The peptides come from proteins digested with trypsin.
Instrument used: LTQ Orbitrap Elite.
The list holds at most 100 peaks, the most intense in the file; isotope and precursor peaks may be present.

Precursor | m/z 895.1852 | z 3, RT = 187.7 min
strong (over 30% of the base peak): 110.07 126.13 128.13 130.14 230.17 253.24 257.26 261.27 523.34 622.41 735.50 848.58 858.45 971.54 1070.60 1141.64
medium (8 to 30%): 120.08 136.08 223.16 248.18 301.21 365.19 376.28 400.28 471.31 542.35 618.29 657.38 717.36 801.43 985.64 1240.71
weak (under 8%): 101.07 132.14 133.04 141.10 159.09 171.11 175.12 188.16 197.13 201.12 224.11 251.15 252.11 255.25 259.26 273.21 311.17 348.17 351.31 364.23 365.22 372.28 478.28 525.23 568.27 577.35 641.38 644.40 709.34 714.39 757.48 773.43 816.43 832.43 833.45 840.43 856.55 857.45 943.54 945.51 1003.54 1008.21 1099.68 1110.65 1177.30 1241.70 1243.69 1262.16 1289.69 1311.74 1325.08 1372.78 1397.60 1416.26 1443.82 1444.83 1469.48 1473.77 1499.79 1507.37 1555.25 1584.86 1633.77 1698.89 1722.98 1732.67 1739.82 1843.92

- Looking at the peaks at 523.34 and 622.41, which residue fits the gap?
  A gap of 99.07 fits valine (V), residue mass 99.07.

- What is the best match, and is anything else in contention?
  [TMT6plex]-AVAAN[Deamidated]GSGLVAVAC[Carbamidomethyl]INHIIVFK[TMT6plex]
Reliability: confident

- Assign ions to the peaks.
  b8 858.45, b9 971.54, reporter 130.14, y4 735.50, cleaved tag 230.17, reporter 126.13, reporter 128.13, y3 622.41, b10 1070.60, y2 523.34, y5 848.58, immonium H 110.07, b11 1141.64, y1 376.28, b5 657.38, b2 400.28, b3 471.31, b1 301.21, immonium F 120.08, b4 542.35, b7 801.43, y6 985.64, internal HI-CO 223.16, b12 1240.71, internal INH 365.19, y7 1099.68, b13 1311.74, a9 943.54, a7 773.43, internal HI 251.15, b6 714.39, b15 1584.86, b16 1698.89, immonium C(cam) 133.04, y10 1443.82, internal NH 252.11, internal C[Carbamidomethyl]INH 525.23, internal HII 364.23, a1 273.21, internal VA 171.11, internal INHI 478.28, a2 372.28, internal NH-CO 224.11, y9 1372.78, y10 iso1 1444.83

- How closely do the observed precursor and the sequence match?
  The calculated value is m/z 895.1838, and the resulting error is +1.5 ppm.